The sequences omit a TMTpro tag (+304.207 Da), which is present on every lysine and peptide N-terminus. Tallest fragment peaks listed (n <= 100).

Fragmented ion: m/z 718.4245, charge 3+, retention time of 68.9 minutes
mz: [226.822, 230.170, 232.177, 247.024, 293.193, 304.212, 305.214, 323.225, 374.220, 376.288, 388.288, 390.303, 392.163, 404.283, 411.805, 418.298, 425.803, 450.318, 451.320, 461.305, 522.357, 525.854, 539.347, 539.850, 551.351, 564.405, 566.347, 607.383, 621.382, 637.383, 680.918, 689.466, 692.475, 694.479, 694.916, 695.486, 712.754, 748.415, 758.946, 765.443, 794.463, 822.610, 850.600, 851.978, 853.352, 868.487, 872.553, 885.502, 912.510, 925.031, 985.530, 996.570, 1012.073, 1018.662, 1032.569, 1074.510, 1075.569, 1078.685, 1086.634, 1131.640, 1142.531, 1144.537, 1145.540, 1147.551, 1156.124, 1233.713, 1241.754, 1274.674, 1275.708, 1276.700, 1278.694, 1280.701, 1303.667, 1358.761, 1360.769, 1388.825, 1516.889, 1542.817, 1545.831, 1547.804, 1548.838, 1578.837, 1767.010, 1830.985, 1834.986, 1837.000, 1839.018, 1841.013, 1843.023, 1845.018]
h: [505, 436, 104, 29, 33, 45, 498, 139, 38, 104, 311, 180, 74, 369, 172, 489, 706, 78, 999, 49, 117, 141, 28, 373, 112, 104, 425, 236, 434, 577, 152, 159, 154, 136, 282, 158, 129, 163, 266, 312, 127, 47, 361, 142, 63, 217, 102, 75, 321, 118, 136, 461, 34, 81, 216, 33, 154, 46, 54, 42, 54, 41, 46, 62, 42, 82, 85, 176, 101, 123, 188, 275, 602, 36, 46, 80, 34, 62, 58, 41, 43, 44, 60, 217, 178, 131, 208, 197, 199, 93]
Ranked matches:
- LKPMYFQADK [secure]
PTMs: only the fixed ones
Elemental formula: C82[13C]21H164N16[15N]6O24S
Monoisotopic mass: 2152.2536 Da
Precursor error: -0.9 ppm
Intensity explained: 50%
Organism: Bdellovibrio bacteriovorus
Residues whose order the peaks leave open: P3-M4
Peak labels:
mz,ion
305.214,whole tag
374.220,y(4)-H2O(2+)
390.303,a(1)
392.163,int. PMY
418.298,b(1)
425.803,b(2)(2+)
451.320,y(1)
539.850,b(4)(2+)
566.347,y(2)
621.382,b(5)(2+)
637.383,y(3)
694.916,b(6)(2+)
712.754,prec-NH3(3+)
748.415,y(4)-NH3
758.946,b(7)(2+)
765.443,y(4)
794.463,b(8)(2+)
822.610,a(2)
850.600,b(2)
851.978,b(9)(2+)
868.487,y(9)(2+)
912.510,y(5)
1075.569,y(6)
1078.685,b(4)
1241.754,b(5)
1303.667,y(8)
1388.825,b(6)
1516.889,b(7)

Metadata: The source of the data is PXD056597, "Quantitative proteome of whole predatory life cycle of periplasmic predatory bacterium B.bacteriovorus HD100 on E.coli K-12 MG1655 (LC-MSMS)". Origin (species): Bdellovibrio bacteriovorus HD100. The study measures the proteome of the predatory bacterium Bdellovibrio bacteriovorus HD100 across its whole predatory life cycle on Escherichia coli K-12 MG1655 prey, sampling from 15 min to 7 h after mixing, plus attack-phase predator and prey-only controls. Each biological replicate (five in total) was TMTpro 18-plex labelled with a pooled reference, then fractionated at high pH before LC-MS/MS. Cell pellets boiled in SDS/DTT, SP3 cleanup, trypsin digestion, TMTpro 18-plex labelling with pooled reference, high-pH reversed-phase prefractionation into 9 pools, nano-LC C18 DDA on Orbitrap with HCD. The sample: strain: HD100 and K-12 MG1655; material: cell pellet; genotype: wild type; medium: Ca/HEPES buffer. Protein digestion was performed with trypsin. Instrument = Orbitrap Fusion Lumos.